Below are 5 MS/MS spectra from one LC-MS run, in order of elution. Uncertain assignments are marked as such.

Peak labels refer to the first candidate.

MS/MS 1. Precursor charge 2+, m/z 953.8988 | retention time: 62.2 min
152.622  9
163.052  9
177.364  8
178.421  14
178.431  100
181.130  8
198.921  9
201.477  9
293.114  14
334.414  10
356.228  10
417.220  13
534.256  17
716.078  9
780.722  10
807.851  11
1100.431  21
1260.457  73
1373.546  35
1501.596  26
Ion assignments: 417.220 (y4), 1100.431 (y9), 1260.457 (y10), 1373.546 (y11), 1501.596 (y13), 807.851 (y14 2+), 293.114 (b2), 534.256 (b5)
Peptide: EYLGAIC[Carbamidomethyl]S[Formyl]C[Carbamidomethyl]TC[Carbamidomethyl]FGGQR, 25%; EYLGAIC[Carbamidomethyl]SC[Carbamidomethyl]T[Formyl]C[Carbamidomethyl]FGGQR, 15%

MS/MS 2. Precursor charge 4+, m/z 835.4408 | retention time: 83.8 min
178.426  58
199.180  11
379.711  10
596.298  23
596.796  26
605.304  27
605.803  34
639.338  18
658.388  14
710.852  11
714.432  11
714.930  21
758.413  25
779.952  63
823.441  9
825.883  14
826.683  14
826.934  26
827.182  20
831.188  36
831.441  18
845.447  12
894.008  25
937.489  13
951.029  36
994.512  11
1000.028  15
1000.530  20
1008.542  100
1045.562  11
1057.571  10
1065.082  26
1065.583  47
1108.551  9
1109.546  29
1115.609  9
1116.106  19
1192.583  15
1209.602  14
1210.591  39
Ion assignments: no assignments
Peptide: unidentified

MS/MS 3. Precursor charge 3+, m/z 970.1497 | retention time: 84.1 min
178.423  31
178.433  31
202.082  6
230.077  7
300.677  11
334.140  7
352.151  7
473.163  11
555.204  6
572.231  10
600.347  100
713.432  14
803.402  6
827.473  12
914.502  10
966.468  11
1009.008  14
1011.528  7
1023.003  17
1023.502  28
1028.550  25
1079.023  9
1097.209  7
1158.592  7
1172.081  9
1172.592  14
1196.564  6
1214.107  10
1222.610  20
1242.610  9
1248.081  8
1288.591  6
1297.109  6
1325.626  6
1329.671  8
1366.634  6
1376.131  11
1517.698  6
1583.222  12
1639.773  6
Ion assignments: 803.402 (y7), 966.468 (y8), 1242.610 (y10), 1023.003 (y17 2+), 1172.081 (y20 2+), 1222.610 (y21 2+), 1329.671 (y23 2+), 352.151 (b3), 1214.107 (y21-NH3 2+), 334.140 (b3-H2O), 1023.502 (y17 2+ iso1), 1172.592 (y20 2+ iso1)
Peptide: SYTITGLQPGT[Formyl]DYKIYLYTLNDNAR, 30%

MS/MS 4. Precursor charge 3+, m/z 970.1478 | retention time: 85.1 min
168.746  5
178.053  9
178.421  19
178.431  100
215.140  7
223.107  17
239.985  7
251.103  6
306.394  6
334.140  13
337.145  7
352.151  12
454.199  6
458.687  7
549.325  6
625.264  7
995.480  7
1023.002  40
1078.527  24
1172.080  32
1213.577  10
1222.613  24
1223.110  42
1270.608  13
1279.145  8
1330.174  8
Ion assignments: 1270.608 (y10), 1023.002 (y17 2+), 1172.080 (y20 2+), 1222.613 (y21 2+), 1279.145 (y22 2+), 251.103 (b2), 352.151 (b3), 1078.527 (y18-NH3 2+), 334.140 (b3-H2O), 223.107 (a2), 215.140 (TI internal), 1223.110 (y21 2+ iso1)
Peptide: SYTITGLQPGTDYKIYLYT[Formyl]LNDNAR, 35%

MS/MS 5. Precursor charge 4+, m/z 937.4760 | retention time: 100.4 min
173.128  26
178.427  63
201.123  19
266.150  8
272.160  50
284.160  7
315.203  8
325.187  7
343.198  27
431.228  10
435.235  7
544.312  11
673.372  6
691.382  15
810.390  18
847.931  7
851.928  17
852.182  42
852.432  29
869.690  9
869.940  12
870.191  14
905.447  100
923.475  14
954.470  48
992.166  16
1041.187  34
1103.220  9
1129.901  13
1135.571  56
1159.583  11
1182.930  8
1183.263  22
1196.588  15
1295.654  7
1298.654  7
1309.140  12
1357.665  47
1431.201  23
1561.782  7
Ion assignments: 435.235 (y3), 810.390 (y6), 923.475 (y7), 1196.588 (y9), 1295.654 (y10), 1159.583 (y20 2+), 1309.140 (y23 2+), 1357.665 (y24 2+), 905.447 (y24 3+), 1431.201 (y25 2+), 954.470 (y25 3+), 992.166 (y26 3+), 1041.187 (y27 3+), 1103.220 (y29 3+), 1135.571 (y30 3+), 869.690 (y31 4+), 1182.930 (y32 3+), 201.123 (b2), 272.160 (b3), 343.198 (b4), 325.187 (b4-H2O), 173.128 (a2), 315.203 (a4), 266.150 (PSV-H2O internal), 284.160 (PSV internal), 431.228 (PSVF internal), 544.312 (PSVFI internal), 691.382 (PSVFIF internal), 869.940 (y31 4+ iso1), 870.191 (y31 4+ iso2), 1183.263 (y32 3+ iso1)
Peptide: TVAAPSVFIFPPSDEQLKSGTASVVC[Carbamidomethyl]LLNNFYPR with a sodium ion in place of a proton (+21.982 Da); the site is not settled, 40%

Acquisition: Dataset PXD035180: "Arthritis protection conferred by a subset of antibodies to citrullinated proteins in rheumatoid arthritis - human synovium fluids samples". Derived from Homo sapiens. Sample details: material: synovial fluid, immunoprecipitated; clinical group: rheumatoid arthritis. Digested with trypsin. The instrument in this experiment was Orbitrap Fusion Lumos; ions were fragmented by HCD.